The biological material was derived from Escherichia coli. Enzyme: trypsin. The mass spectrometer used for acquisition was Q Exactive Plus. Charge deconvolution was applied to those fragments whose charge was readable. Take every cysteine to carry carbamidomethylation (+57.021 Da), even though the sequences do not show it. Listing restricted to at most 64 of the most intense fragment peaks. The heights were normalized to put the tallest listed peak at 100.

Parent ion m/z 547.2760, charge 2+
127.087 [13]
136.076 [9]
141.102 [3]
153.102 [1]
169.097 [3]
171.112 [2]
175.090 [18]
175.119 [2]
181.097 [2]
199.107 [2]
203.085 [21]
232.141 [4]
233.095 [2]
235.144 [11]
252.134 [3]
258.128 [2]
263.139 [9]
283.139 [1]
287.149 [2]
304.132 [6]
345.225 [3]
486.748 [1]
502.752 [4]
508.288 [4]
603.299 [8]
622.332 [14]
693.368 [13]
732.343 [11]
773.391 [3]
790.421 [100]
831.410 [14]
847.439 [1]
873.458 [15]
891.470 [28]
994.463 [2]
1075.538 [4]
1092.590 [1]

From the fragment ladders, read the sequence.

The uncharged mass of the precursor at m/z 547.2760 (2+) is 1092.537 Da.

y ions in order from the C-terminus, measured from water plus a proton (19.018):
y1 175.119: +156.101 = R
y2 232.141: +57.022 = G
y3 345.225: +113.084 = L/I
y4 508.288: +163.063 = Y
y5 622.332: +114.044 = N
y6 693.368: +71.036 = A
y7 790.421: +97.053 = P
y8 891.470: +101.049 = T
Step from the final y ion to the whole peptide (MH+): 202.07 = a gap (could be A + M, or D + S, in either order)

b ions, from the N-terminus, starting at a proton (1.007):
b2 203.085: +202.078 = a gap (could be A + M, or D + S, or T + T, in either order)
b3 304.132: +101.047 = T

Sequence with mass gaps: [202.078]TPANYLGR. Read L as L or I.

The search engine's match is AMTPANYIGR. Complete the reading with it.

Gap 202.078 -> AM (202.078)
Whole peptide: calculated 1092.539 Da, measured 1092.537.

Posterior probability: 99%
Fragment assignments: 175.119 y1; 232.141 y2; 345.225 y3; 508.288 y4; 622.332 y5; 693.368 y6; 790.421 y7; 891.470 y8; 203.085 b2; 304.132 b3; 773.391 y7-NH3; 873.458 y8-H2O; 502.752 y9-H2O++; 175.090 a2; 141.102 PA-CO internal; 169.097 PA internal; 171.112 IG internal; 181.097 TP-H2O internal; 199.107 TP internal; 233.095 MT internal; 283.139 PAN internal; 136.076 immonium Y